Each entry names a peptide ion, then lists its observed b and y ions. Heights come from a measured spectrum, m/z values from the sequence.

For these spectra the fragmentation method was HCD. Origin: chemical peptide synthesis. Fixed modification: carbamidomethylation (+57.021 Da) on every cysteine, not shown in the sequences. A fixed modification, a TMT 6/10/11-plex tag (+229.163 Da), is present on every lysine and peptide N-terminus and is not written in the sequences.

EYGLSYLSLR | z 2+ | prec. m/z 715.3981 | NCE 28
175.119 999 y(1)
288.203 80 y(2)
359.213 819 b(1)
375.235 80 y(3)
488.319 80 y(4)
522.276 250 b(2)
579.298 140 b(3)
692.382 260 b(4)
738.414 200 y(6)
779.414 330 b(5)
908.520 340 y(8)
942.477 310 b(6)
1055.561 410 b(7)
1071.583 639 y(9)
1142.593 310 b(8)
1255.677 150 b(9)

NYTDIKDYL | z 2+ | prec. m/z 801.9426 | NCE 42
344.213 549 b(1)
507.276 230 b(2)
597.350 60 b(6) 2+
608.324 140 b(3)
654.864 350 b(7) 2+
723.351 999 b(4)
736.395 20 b(8) 2+
767.450 220 y(4)
836.435 180 b(5)
880.534 200 y(5)
995.561 70 y(6)
1096.609 70 y(7)
1259.672 30 y(8)

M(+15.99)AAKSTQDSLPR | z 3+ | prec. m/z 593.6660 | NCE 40
175.119 270 y(1)
272.172 240 y(2)
377.206 20 b(1)
385.256 60 y(3)
438.772 30 b(4) 2+
448.243 20 b(2)
472.288 999 y(4)
482.289 20 b(5) 2+
519.280 10 b(3)
532.812 20 b(6) 2+
587.315 50 y(5)
630.859 60 y(9) 2+
654.355 80 b(8) 2+
666.378 370 y(10) 2+
697.871 60 b(9) 2+
701.896 420 y(11) 2+
715.373 90 y(6)
754.413 10 b(10) 2+
816.421 80 y(7)
903.453 120 y(8)
1260.711 20 y(9)

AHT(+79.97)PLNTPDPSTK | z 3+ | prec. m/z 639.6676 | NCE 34
301.207 40 b(1)
310.144 60 b(3) 2+
331.208 330 y(4) 2+
358.670 60 b(4) 2+
376.276 150 y(1)
388.721 30 y(5) 2+
415.212 80 b(5) 2+
437.248 90 y(6) 2+
438.266 160 b(2)
472.234 220 b(6) 2+
477.323 150 y(2)
487.771 40 y(7) 2+
522.758 70 b(7) 2+
564.355 170 y(3)
601.335 70 y(9) 2+
628.797 10 b(9) 2+
661.408 999 y(4)
776.435 100 y(5)
829.417 50 b(5)
873.488 280 y(6)
943.460 40 b(6)
974.536 40 y(7)
1088.578 30 y(8)

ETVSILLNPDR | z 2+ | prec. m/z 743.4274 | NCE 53
175.119 999 y(1)
290.146 30 y(2)
359.213 609 b(1)
387.199 170 y(3)
460.260 549 b(2)
501.242 40 y(4)
559.329 400 b(3)
614.326 20 y(5)
646.361 759 b(4)
727.410 20 y(6)
759.445 120 b(5)
872.529 30 b(6)
927.526 20 y(8)

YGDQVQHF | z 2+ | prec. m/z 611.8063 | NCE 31
166.086 20 y(1)
303.145 519 y(2)
393.234 30 b(1)
431.204 30 y(3)
450.255 20 b(2)
529.267 150 b(7) 2+
530.272 60 y(4)
565.282 440 b(3)
658.331 20 y(5)
693.341 669 b(4)
792.409 629 b(5)
920.468 999 b(6)

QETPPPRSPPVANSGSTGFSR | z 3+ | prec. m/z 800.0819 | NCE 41
120.081 250 immonium F
175.119 370 y(1)
262.151 80 y(2)
358.229 400 b(1)
409.219 30 y(3)
466.241 80 y(4)
487.271 709 b(2)
518.293 400 b(7) 2+
561.809 80 b(8) 2+
567.289 70 y(5)
588.319 999 b(3)
590.291 40 y(12) 2+
638.818 160 y(13) 2+
658.862 50 b(10) 2+
685.372 60 b(4)
708.396 170 b(11) 2+
711.342 140 y(7)
743.914 140 b(12) 2+
798.374 140 y(8)
800.936 130 b(13) 2+
808.911 50 y(16) 2+
844.452 40 b(14) 2+
857.437 120 y(17) 2+
872.963 60 b(15) 2+
879.477 40 b(6)
905.963 420 y(18) 2+
912.417 130 y(9)
956.487 110 y(19) 2+
967.003 30 b(17) 2+
983.454 230 y(10)
995.513 40 b(18) 2+
1021.008 90 y(20) 2+
1082.522 70 y(11)
1112.563 110 b(20) 2+
1179.575 250 y(12)
1276.628 320 y(13)
1363.660 120 y(14)

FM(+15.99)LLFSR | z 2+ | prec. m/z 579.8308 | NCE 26
175.119 999 y(1)
262.151 90 y(2)
377.239 330 b(1)
409.219 140 y(3)
522.303 130 y(4)
524.274 110 b(2)
635.388 150 y(5)
637.358 260 b(3)
750.442 729 b(4)
782.423 240 y(6)
897.511 719 b(5)
984.543 529 b(6)

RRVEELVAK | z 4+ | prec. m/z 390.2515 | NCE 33
224.160 20 y(2) 2+
257.499 120 b(4) 3+
300.514 629 b(5) 3+
338.208 140 b(6) 3+
371.231 20 b(7) 3+
376.276 490 y(1)
385.745 100 b(4) 2+
447.313 939 y(2)
450.267 999 b(5) 2+
506.809 480 b(6) 2+
546.381 70 y(3)
556.343 90 b(7) 2+
659.465 10 y(4)

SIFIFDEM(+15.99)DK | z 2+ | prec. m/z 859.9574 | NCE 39
317.202 729 b(1)
376.276 999 y(1)
430.286 689 b(2)
491.303 170 y(2)
577.355 909 b(3)
638.338 30 y(3)
690.439 440 b(4)
767.381 50 y(4)
837.507 130 b(5)
882.408 30 y(5)
952.534 340 b(6)
1029.476 40 y(6)
1081.577 100 b(7)
1142.560 20 y(7)
1289.629 10 y(8)
1343.639 10 b(9)

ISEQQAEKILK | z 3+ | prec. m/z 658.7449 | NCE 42
343.254 689 b(1)
376.276 999 y(1)
430.286 250 b(2)
480.355 300 y(4) 2+
489.360 699 y(2)
544.876 140 y(5) 2+
559.329 450 b(3)
580.394 160 y(6) 2+
602.444 390 y(3)
644.424 100 y(7) 2+
686.895 400 b(8) 2+
687.387 539 b(4)
708.453 110 y(8) 2+
743.438 250 b(9) 2+
772.974 100 y(9) 2+
799.980 140 b(10) 2+
815.446 300 b(5)
816.490 430 y(10) 2+
886.483 210 b(6)
959.702 70 y(4)
1015.526 190 b(7)
1088.744 40 y(5)

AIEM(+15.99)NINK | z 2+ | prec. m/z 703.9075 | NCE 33
301.207 999 b(1)
376.276 490 y(1)
414.291 749 b(2)
490.319 639 y(2)
543.334 669 b(3)
603.403 210 y(3)
690.369 140 b(4)
717.446 330 y(4)
804.412 100 b(5)
864.481 110 y(5)
917.496 110 b(6)
993.524 150 y(6)
1031.539 90 b(7)
1106.608 100 y(7)

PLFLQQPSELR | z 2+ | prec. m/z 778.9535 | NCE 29
175.119 490 y(1)
288.203 999 y(2)
327.223 40 b(1)
417.246 40 y(3)
440.307 599 b(2)
587.375 490 b(3)
601.330 370 y(5)
700.460 350 b(4)
729.389 170 y(6)
828.518 330 b(5)
857.448 260 y(7)
956.577 480 b(6)
970.532 270 y(8)
1117.600 240 y(9)
1140.661 30 b(8)
1230.684 80 y(10)
1269.704 240 b(9)
1382.788 80 b(10)